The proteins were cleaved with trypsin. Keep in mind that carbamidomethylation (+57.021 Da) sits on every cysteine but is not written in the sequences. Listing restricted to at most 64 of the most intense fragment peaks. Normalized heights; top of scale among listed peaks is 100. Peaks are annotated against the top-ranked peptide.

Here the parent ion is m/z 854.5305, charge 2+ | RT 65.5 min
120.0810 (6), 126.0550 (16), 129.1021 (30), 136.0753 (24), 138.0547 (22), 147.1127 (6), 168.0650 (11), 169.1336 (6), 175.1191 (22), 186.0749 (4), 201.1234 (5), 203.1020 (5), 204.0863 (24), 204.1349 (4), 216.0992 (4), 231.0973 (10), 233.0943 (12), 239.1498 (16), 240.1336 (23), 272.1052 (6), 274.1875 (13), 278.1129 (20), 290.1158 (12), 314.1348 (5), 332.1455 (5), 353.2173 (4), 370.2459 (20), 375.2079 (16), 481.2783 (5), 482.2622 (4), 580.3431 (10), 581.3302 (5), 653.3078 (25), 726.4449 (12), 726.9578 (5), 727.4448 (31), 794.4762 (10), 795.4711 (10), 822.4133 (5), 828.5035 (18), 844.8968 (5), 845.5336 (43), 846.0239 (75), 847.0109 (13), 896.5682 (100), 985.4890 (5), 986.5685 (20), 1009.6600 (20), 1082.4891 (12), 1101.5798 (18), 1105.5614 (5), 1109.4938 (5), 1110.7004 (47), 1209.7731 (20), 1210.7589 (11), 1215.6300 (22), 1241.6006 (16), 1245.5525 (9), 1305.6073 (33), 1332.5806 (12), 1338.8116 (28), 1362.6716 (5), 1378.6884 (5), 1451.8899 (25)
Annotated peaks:
ion	m/z
y1	175.1191
y8	896.5682
y9	1009.6600
y10	1110.7004
y11	1209.7731
y12	1338.8116
y13	1451.8899
y13++	726.4449
b3	370.2459
b2-H2O	239.1498
b2-NH3	240.1336
b3-NH3	353.2173
b4-H2O	481.2783
b4-NH3	482.2622
b5-H2O	580.3431
b5-NH3	581.3302
b7-H2O	794.4762
b7-NH3	795.4711
parent-NH3++	846.0239
int(VT)	201.1234
Putative IDs: {"QKIEVTIPVKGNIIR": 0.99}
Modifications: none; Elemental formula: C77H138N22O21; Theoretical neutral mass: 1707.0407 Da; Error: +3.4 ppm; Matched intensity: 44%; Bond coverage: 7 of 14; Order taken from the database: Q1-K2, P8-I14
Further peaks fit a co-eluting peptide: TETYNDGTTPLQTIR (2+), giving b2 231.0973, b3 332.1455, y6 727.4448, y9 986.5685, y11 1215.6300, y12 1378.6884